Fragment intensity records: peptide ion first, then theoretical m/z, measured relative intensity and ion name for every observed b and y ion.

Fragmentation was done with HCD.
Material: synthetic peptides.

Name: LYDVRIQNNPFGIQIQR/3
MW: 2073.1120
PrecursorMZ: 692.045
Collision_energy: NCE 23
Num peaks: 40
175.119 7 y1
272.664 2 y4²⁺
277.155 19 b2
303.178 9 y2
329.206 3 y5²⁺
357.716 1 y6²⁺
392.182 9 b3
416.262 13 y3
431.251 2 y7²⁺
444.751 2 b7²⁺
479.777 86 y8²⁺
491.250 1 b4
501.772 5 b8²⁺
536.799 14 y9²⁺
544.320 31 y4
558.793 43 b9²⁺
593.820 4 y10²⁺
607.320 14 b10²⁺
647.351 6 b5
657.404 17 y5
657.849 2 y11²⁺
680.854 6 b11²⁺
709.365 10 b12²⁺
714.426 100 y6
760.435 5 b6
765.907 3 b13²⁺
792.442 9 y13²⁺
829.936 3 b14²⁺
841.976 13 y14²⁺
861.494 29 y7
886.478 2 b15²⁺
888.494 10 b7
899.490 71 y15²⁺
958.547 58 y8
981.021 17 y16²⁺
1002.537 10 b8
1072.590 11 y9
1116.580 39 b9
1186.633 2 y10
1417.722 2 b12

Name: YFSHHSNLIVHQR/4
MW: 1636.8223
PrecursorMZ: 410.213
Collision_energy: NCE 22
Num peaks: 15
220.622 5 y3²⁺
270.156 5 y4²⁺
303.178 7 y2
311.139 7 b2
368.540 7 y9³⁺
414.227 15 y10³⁺
440.236 16 y3
443.237 100 y11³⁺
483.778 9 y8²⁺
492.260 96 y12³⁺
493.728 4 b8²⁺
539.305 25 y4
552.307 20 y9²⁺
620.837 2 y10²⁺
652.389 7 y5

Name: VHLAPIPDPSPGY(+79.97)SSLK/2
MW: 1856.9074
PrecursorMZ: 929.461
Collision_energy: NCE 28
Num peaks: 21
147.113 4 y1
237.135 51 b2
350.219 72 b3
421.256 71 b4
434.261 2 y4
518.309 5 b5
614.268 11 y11²⁺
631.393 28 b6
719.337 5 y13²⁺
754.855 4 y14²⁺
799.866 2 b15²⁺
811.397 2 y15²⁺
831.365 21 y7
843.472 24 b8
879.927 10 y16²⁺
1015.450 100 y9
1027.557 6 b10
1227.529 67 y11
1437.666 74 y13
1508.703 18 y14
1621.787 10 y15

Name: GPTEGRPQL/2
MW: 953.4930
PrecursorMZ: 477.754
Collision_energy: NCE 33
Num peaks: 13
132.102 3 y1
155.081 30 b2
256.129 12 b3
357.213 13 y3
385.172 1 b4
412.206 1 b8²⁺
449.243 11 y8²⁺
513.314 3 y4
570.336 75 y5
598.294 6 b6
699.378 68 y6
800.426 100 y7
823.406 2 b8

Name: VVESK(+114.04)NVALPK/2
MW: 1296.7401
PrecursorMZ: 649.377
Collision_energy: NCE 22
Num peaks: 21
147.113 4 y1
199.144 29 b2
244.166 100 y2
328.187 12 b3
357.250 21 y3
415.219 3 b4
428.287 12 y4
485.788 7 y8²⁺
527.355 4 y5
550.309 63 y9²⁺
599.843 22 y10²⁺
657.357 6 b5
771.400 3 b6
870.468 9 b7
883.536 9 y7
941.505 16 b8
970.568 29 y8
1054.589 78 b9
1099.611 46 y9
1151.642 1 b10
1198.679 1 y10